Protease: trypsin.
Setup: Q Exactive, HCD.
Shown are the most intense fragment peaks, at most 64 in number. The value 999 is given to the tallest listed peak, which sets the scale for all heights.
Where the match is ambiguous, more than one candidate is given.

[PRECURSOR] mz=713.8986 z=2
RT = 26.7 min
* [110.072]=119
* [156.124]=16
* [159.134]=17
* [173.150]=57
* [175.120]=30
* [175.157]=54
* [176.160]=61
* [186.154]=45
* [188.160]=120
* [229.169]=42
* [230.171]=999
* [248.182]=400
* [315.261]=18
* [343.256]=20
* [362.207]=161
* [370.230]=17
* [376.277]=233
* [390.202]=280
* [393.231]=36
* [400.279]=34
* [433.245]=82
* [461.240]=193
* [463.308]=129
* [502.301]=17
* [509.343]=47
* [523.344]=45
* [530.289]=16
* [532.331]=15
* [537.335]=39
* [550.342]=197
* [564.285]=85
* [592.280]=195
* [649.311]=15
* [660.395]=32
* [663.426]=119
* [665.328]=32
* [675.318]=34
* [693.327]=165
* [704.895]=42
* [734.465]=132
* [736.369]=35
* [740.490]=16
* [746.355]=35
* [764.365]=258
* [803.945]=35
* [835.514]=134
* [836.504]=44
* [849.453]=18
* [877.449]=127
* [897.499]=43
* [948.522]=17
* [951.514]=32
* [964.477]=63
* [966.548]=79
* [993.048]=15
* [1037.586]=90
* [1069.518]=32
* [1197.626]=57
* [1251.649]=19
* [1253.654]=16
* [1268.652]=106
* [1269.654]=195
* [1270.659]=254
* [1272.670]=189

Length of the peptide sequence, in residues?
Its length is 9 residues.

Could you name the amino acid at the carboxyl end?
Lysine (K).

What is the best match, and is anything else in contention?
(tmt)-C(cam)AMTALSSK(tmt)
P(correct): 99%

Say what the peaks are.
y1 (376.277), y2 (463.308), y3 (550.342), y4 (663.426), y5 (734.465), y6 (835.514), y7 (966.548), y8 (1037.586), b1 (390.202), b2 (461.240), b3 (592.280), b4 (693.327), b5 (764.365), b6 (877.449), b7 (964.477), y3-H2O (532.331), b4-H2O (675.318), b5-H2O (746.355), a1 (362.207), a2 (433.245), a3 (564.285), a4 (665.328), a5 (736.369), a6 (849.453), precursor-H2O 2+ (704.895), tag ion (230.171)

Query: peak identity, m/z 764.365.
m/z 764.365 is identified as b5, representing the first 5 residues (CAMTA), charge 1+.

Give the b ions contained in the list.
b1, b2, b3, b4, b5, b6 and b7.

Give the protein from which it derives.
T-complex protein 1 subunit eta (CCT7, Q99832), residues 158 to 166.

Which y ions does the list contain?
y1, y2, y3, y4, y5, y6, y7 and y8.